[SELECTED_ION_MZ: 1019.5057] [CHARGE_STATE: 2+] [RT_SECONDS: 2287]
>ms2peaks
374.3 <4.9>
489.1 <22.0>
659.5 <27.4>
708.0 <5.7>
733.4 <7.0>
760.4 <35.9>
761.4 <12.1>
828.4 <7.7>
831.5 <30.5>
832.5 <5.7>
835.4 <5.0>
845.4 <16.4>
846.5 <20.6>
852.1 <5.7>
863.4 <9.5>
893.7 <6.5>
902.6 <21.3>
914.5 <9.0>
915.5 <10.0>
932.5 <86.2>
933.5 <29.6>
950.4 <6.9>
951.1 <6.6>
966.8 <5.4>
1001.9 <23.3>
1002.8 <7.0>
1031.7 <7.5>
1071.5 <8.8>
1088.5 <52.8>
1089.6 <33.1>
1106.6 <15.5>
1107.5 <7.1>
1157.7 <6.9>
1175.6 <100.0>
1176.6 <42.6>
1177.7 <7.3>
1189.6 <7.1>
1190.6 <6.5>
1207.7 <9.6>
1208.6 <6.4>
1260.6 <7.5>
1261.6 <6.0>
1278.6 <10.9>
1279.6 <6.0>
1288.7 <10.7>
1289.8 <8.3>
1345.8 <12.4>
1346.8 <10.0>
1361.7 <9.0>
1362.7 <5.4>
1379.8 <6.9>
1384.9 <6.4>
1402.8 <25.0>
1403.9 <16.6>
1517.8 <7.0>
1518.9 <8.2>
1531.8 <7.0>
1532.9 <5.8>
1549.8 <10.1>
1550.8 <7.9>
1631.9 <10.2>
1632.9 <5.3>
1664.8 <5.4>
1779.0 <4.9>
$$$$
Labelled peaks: y3 374.3, y4 489.1, y6 659.5, y7 760.4, y8 831.5, y9 932.5, y10 1031.7, y11 1088.5, y12 1175.6, y13 1288.7, y14 1345.8, y15 1402.8, y16 1517.8, y17 1631.9, y18++ 852.1, y19++ 902.6, b9 863.4, b10 950.4, b12 1106.6, b13 1207.7, b14 1278.6, b15 1379.8, b17 1549.8, b18 1664.8, y9-H2O 914.5, y9-NH3 915.5, y11-NH3 1071.5, y12-H2O 1157.7, y15-H2O 1384.9, b8-NH3 733.4, b9-H2O 845.4, b9-NH3 846.5, b13-H2O 1189.6, b14-H2O 1260.6, b15-H2O 1361.7, b17-H2O 1531.8, a9 835.4, y7 isotope 761.4, y8 isotope 832.5, y9 isotope 933.5, y11 isotope 1089.6, b12 isotope 1107.5, y12 isotope 1176.6, b13 isotope 1208.6, b14 isotope 1279.6, y13 isotope 1289.8, y14 isotope 1346.8, y15 isotope 1403.9, y16 isotope 1518.9, b17 isotope 1550.8, y17 isotope 1632.9
Possible peptides:
1. AYTANDGGISGVTATGIDLNK: very strong
Modified residues: none
Elemental formula: C86H140N24O33
Intensity explained: 90%
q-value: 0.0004
Species: Bacillus subtilis
Observed mass: 2036.997 Da
Peptide ends: one end was not made by the enzyme

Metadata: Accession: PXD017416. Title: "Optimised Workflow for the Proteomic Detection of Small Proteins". Material from Bacillus subtilis subsp. subtilis str. 168 was analysed. Conditions of this sample: strain: 168 trp+; material: cells (intracellular proteins); extract: Lys-C digest; method: LTQ Orbitrap Elite, CID. Method used for fragmentation: CID. Fragments were measured at unit resolution, so match them within 0.5 m/z.